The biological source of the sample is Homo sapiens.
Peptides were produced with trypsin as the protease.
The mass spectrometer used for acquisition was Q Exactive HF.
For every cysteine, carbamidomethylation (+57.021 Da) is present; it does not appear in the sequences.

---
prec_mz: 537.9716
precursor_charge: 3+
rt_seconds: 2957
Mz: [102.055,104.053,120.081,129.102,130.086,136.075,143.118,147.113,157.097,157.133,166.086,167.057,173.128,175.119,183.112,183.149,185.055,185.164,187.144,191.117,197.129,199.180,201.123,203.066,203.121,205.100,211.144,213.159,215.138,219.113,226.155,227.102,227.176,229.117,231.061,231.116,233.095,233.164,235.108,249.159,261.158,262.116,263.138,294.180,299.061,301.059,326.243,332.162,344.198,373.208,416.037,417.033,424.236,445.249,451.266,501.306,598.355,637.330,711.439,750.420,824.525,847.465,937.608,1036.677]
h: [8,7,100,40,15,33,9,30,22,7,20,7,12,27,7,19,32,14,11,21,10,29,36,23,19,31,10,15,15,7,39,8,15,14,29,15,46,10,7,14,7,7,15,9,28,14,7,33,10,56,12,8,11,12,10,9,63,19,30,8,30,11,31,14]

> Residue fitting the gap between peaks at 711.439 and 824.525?
Taking the difference yields 113.086, in agreement with leucine or isoleucine (L/I), residue mass 113.084.

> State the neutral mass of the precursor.
1610.893 Da, obtained as 3 × (m/z − 1.00728).

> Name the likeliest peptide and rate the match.
DDITMVLILPKPEK - high, 99%

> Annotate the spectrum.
[(102.055, "imm(E)"), (104.053, "imm(M)"), (129.102, "y1-H2O"), (130.086, "y1-NH3"), (147.113, "y1"), (203.066, "a2"), (231.061, "b2"), (326.243, "int VLI"), (332.162, "int TMV"), (344.198, "int MVL"), (373.208, "y3"), (445.249, "int ITMV"), (501.306, "y4"), (598.355, "y5"), (711.439, "y6"), (824.525, "y7"), (937.608, "y8"), (1036.677, "y9")]

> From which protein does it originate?
Antithrombin-III (SERPINC1, P01008), residues 309 to 322.

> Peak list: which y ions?
y1, y3, y4, y5, y6, y7, y8 and y9.